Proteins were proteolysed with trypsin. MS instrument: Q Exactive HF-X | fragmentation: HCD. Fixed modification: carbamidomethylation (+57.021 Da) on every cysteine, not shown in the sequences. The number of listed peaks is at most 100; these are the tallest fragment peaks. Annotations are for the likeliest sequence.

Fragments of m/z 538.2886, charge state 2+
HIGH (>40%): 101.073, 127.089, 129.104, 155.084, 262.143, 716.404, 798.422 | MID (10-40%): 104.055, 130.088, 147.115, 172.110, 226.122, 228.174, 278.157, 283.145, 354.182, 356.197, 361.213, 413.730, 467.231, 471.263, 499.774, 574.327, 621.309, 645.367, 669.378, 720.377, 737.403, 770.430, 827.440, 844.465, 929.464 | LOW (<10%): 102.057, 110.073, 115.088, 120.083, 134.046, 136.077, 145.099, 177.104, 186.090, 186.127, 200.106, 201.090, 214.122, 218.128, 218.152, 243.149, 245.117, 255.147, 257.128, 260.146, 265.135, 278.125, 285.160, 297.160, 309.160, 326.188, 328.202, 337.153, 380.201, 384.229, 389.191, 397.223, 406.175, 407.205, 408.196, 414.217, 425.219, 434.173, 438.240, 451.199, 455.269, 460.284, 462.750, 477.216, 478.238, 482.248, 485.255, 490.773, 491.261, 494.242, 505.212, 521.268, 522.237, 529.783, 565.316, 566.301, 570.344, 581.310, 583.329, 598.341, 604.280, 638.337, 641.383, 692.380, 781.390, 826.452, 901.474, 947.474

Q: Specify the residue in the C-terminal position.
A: K, lysine.

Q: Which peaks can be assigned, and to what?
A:
147.115: y(1)
278.157: y(2)
407.205: y(3)
478.238: y(4)
414.217: b(3)
485.255: b(4)
598.341: b(5)
669.378: b(6)
798.422: b(7)
929.464: b(8)
129.104: y(1)-H2O
130.088: y(1)-NH3
260.146: y(2)-H2O
389.191: y(3)-H2O
581.310: b(5)-NH3
326.188: b(6)-H2O 2+
781.390: b(7)-NH3
570.344: a(5)
641.383: a(6)
770.430: a(7)
901.474: a(8)
101.073: immonium Q
102.057: immonium E
104.055: immonium M

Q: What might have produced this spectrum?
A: RQEAIAEMK
Confidence: very strong, 99%

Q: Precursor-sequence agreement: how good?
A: Theoretical m/z = 538.2819, thus error = +12.5 ppm.